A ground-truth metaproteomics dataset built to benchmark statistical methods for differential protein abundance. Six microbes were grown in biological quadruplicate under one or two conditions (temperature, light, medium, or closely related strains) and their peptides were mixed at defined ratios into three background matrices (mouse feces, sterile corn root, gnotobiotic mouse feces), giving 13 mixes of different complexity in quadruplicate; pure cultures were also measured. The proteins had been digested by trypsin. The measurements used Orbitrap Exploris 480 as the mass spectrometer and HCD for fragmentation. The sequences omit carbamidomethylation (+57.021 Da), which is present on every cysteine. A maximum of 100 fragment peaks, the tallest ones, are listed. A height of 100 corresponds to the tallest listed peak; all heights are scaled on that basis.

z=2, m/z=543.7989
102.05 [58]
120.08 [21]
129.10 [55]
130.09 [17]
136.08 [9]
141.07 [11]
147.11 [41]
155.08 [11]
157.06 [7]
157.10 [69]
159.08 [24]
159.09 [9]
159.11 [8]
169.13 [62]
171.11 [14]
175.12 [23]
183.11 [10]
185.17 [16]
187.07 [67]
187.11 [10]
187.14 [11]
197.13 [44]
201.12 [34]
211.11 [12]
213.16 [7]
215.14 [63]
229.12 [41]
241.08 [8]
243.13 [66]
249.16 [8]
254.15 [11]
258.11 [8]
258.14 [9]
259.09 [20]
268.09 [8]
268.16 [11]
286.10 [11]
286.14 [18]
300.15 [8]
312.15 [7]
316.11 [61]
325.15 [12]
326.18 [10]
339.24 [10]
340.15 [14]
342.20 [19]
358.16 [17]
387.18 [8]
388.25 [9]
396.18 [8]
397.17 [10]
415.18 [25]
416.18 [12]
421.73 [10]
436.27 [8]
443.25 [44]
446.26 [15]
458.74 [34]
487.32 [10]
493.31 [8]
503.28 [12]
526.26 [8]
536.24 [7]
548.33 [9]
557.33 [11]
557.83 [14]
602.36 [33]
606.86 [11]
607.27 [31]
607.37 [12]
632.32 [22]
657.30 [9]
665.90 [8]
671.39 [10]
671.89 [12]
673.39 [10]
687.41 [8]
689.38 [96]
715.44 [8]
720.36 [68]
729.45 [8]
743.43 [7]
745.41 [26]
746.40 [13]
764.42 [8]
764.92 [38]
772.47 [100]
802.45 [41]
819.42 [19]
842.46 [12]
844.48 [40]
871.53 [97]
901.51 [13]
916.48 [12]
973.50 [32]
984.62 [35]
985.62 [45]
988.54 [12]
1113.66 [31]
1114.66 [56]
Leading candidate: LGPVIAEMEK
Estimated confidence: very likely, 90%
Modified residues: none
Formula: C48H83N11O15S
Calculated monoisotopic mass: 1085.5791 Da
Mass error: +3.8 ppm
Intensity explained: 17%
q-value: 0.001
Order not fixed by the main ion series: E7-E9
What each peak is: 102.05 [Imm-E], 129.10 [y1-H2O], 130.09 [y1-NH3], 147.11 [y1], 171.11 [b2], 258.14 [y2-H2O], 268.16 [b3], 458.74 [y8++], 536.24 [y4], 607.27 [y5], 720.36 [y6], 819.42 [y7], 916.48 [y8], 973.50 [y9]